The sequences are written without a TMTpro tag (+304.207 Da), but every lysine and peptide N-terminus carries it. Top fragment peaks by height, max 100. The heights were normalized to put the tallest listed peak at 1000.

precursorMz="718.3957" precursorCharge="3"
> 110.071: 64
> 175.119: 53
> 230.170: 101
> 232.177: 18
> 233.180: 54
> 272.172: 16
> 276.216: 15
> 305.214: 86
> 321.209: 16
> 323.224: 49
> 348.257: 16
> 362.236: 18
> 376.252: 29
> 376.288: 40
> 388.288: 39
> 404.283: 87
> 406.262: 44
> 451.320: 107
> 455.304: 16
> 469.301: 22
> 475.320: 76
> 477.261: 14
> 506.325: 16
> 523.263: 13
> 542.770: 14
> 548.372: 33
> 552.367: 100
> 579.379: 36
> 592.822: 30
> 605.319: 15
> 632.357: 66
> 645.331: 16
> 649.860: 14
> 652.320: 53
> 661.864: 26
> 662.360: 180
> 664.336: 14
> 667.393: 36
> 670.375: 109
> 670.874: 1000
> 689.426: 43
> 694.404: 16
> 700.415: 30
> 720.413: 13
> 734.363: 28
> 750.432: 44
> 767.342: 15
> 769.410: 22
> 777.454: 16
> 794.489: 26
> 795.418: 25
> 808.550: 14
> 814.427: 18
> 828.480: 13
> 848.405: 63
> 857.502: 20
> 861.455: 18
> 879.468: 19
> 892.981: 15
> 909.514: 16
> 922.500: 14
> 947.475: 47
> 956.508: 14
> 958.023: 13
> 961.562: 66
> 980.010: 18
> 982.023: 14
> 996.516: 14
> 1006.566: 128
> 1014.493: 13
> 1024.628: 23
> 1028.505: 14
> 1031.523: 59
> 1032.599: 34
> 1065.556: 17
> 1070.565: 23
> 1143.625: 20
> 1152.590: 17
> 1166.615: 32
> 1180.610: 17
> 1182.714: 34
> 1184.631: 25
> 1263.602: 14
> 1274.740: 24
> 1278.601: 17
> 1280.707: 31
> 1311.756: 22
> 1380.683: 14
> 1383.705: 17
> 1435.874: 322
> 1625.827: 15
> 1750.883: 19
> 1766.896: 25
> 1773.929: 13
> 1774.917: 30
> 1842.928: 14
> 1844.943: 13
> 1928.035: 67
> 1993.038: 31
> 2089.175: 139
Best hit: AKESWEM(+15.99)DTK
Conf.: 90%
Theoretical neutral mass: 2152.1656 Da; Precursor error: -0.1 ppm; Cleavages seen: 8 of 9; Taxon: Mus musculus; Stretches of unproven order: W5-E6
What each peak is:
b6++ 670.375
y1 451.320
y2 552.367
whole tag 305.214
y4-CH4SO 750.432
y3 667.393
b1 376.252
b6-NH3++ 661.864
b4 1024.628
b3++ 469.301
y5-CH4SO 879.468
y4 814.427
y6-CH4SO 1065.556
y7-CH4SO 1152.590
a1 348.257
b2 808.550

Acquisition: The sample originates from Mus musculus. Sample details: strain: C57BL/6J; genotype: wild type; mixed in run: ages 6, 15, 24 and 30 months. Cleavage enzyme: trypsin. The mass spectrometer was Orbitrap Fusion Lumos.